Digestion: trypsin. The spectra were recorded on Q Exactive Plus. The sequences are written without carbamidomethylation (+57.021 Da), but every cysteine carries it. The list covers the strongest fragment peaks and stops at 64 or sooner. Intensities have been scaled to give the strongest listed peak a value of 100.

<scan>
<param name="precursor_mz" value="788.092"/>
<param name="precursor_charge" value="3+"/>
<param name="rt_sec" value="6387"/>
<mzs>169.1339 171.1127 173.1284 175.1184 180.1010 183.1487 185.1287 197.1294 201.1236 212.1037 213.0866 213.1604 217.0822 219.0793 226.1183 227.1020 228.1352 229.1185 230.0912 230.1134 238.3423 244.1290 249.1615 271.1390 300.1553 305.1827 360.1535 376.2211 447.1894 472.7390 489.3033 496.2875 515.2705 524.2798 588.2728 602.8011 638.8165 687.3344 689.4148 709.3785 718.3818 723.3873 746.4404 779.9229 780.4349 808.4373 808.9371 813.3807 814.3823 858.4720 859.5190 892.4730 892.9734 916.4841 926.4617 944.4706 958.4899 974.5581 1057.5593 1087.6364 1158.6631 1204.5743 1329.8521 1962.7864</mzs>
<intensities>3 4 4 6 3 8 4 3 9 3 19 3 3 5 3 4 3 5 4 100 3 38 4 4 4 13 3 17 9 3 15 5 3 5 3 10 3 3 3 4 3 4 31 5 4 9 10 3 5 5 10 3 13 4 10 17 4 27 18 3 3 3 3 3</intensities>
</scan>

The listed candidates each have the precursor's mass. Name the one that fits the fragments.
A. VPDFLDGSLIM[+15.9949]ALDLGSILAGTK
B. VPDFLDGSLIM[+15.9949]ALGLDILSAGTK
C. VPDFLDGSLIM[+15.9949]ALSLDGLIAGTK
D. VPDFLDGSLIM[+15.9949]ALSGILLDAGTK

Answer: A

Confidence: high
Peaks accounted for:
| m/z | ion |
|---|---|
| 305.1827 | y3 |
| 376.2211 | y4 |
| 489.3033 | y5 |
| 689.4148 | y7 |
| 746.4404 | y8 |
| 859.5190 | y9 |
| 974.5581 | y10 |
| 1087.6364 | y11 |
| 1158.6631 | y12 |
| 197.1294 | b2 |
| 687.3344 | b6 |
| 944.4706 | b9 |
| 1057.5593 | b10 |
| 1204.5743 | b11 |
| 180.1010 | y4-NH3++ |
| 813.3807 | b8-H2O |
| 926.4617 | b9-H2O |
| 169.1339 | a2 |
| 212.1037 | AGT-H2O internal |
| 230.1134 | AGT internal |
| 300.1553 | ALD internal |
| 360.1535 | PDF internal |
| 447.1894 | M[+15.9949]ALD internal |